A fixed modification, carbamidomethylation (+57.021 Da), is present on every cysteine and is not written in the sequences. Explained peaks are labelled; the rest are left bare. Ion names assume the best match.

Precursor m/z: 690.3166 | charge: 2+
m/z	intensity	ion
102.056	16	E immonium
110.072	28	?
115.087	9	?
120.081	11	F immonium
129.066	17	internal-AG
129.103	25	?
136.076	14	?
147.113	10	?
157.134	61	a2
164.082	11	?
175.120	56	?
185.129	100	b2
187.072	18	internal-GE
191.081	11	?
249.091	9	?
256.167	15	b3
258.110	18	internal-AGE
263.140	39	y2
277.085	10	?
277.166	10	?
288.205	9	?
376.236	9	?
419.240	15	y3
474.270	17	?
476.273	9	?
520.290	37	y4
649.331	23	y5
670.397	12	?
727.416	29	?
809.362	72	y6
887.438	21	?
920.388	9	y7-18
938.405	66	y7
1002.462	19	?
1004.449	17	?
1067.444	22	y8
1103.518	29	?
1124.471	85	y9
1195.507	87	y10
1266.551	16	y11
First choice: LAAGEECETRPF
Certainty: 0.99
Matched intensity: 67% | From protein: Choline-binding protein (opuBC, A0ABY3Z0R3) | Taxon: Streptomyces rimosus | Neutral mass: 1378.619 Da | Peptide ends: one end was not made by the enzyme | Order not shown by the fragments: P11-F12

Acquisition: Origin (species): Streptomyces rimosus subsp. rimosus. Sample details: material: cells. Enzyme used for proteolysis: trypsin. Spectra from Q Exactive HF. Fragments with a clear isotope pattern were recalculated as singly charged ions.